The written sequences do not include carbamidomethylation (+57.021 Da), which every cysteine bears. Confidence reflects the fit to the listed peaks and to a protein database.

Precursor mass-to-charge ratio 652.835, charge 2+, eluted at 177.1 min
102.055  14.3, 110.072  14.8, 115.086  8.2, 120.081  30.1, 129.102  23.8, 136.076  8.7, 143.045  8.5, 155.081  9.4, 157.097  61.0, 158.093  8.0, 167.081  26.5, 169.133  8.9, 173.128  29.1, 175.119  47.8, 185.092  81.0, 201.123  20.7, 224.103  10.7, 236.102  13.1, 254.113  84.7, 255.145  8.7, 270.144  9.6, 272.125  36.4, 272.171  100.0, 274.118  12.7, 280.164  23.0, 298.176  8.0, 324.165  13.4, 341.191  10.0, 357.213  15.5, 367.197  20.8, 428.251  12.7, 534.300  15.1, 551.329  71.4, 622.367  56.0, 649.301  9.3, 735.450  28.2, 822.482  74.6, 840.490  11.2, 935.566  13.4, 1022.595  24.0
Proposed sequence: SPSLSLAPLS[Phospho]PR
How sure: 0.99
Competing matches: -
Modified residues: phosphorylation on S10; Calculated mass: 1303.6537 Da; Share of listed intensity explained: 78%; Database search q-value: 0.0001; Organism: Homo sapiens; Neutral mass: 1303.655 Da; Order not shown by the fragments: S1-P2, L4-A7, P8-S10
Fragment ions: [(157.097, "a2"), (158.093, "y1-NH3"), (167.081, "b2-H2O"), (173.128, "internal-SL-CO"), (175.119, "y1"), (185.092, "b2"), (201.123, "internal-SL"), (254.113, "b3-H2O"), (255.145, "y2-NH3"), (272.125, "b3"), (272.171, "y2"), (280.164, "internal-PSL-H2O"), (298.176, "internal-PSL"), (341.191, "y3-H3PO4"), (367.197, "b4-H2O"), (551.329, "y5-H3PO4"), (622.367, "y6-H3PO4"), (649.301, "y5"), (735.450, "y7-H3PO4"), (822.482, "y8-H3PO4"), (935.566, "y9-H3PO4"), (1022.595, "y10-H3PO4")]

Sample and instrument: The biological material was derived from Homo sapiens. Sample conditions: health: multiple myeloma; strain: MM.1S; extract: phosphopeptide enrichment (Fe3+-IMAC). Cleaved with trypsin. Instrument: Q Exactive Plus, HCD.